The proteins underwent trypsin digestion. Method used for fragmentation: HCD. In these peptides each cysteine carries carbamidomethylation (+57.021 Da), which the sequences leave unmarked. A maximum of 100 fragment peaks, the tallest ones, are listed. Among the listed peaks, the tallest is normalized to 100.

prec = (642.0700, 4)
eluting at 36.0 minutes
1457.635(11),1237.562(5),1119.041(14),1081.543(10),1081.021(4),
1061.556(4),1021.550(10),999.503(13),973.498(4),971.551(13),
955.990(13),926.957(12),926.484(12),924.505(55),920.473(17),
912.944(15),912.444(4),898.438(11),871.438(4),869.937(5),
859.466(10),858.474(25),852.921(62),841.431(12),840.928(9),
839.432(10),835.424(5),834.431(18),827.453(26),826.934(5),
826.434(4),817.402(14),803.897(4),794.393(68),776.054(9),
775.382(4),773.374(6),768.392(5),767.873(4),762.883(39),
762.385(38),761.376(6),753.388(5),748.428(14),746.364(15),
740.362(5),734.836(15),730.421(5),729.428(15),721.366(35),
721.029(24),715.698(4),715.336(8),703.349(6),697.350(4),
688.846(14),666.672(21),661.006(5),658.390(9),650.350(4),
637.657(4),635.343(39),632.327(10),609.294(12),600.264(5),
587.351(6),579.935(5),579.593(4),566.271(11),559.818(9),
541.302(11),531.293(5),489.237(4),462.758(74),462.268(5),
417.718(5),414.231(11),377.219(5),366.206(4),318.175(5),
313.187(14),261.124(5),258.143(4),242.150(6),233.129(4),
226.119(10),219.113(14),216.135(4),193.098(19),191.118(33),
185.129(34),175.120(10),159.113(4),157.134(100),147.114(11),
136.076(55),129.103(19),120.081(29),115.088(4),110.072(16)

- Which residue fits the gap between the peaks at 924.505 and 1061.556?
  The residue matching the gap of 137.051 is histidine (H), residue mass 137.059.

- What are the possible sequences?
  {"AIGYYSATSKPMSFHPPHYLAAR": "highly likely, 90%"}

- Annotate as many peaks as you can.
  175.12 -> y(1)+, 827.45 -> y(7)+, 414.23 -> y(7)++, 924.51 -> y(8)+, 462.76 -> y(8)++, 1061.56 -> y(9)+, 531.29 -> y(9)++, 762.39 -> y(13)++, 826.43 -> y(14)++, 869.94 -> y(15)++, 920.47 -> y(16)++, 955.99 -> y(17)++, 637.66 -> y(17)+++, 999.50 -> y(18)++, 666.67 -> y(18)+++, 721.03 -> y(19)+++, 775.38 -> y(20)+++, 794.39 -> y(21)+++, 185.13 -> b(2)+, 242.15 -> b(3)+, 753.39 -> y(13)-H2O++, 157.13 -> a(2)+, 216.14 -> int. SK, 313.19 -> int. SKP, 600.26 -> int. PMSFH, 110.07 -> H immonium, 120.08 -> F immonium, 136.08 -> Y immonium, 721.37 -> y(19)+++ iso1, 762.88 -> y(13)++ iso1, 826.93 -> y(14)++ iso1

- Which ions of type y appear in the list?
  y1, y7, y8, y9, y13, y14, y15, y16, y17, y18, y19, y20 and y21.

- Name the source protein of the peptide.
  Constitutive coactivator of PPAR-gamma-like protein 1 (FAM120A, Q9NZB2), residues 324 to 346.

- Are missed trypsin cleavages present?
  It has none.

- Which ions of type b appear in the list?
  b2 and b3.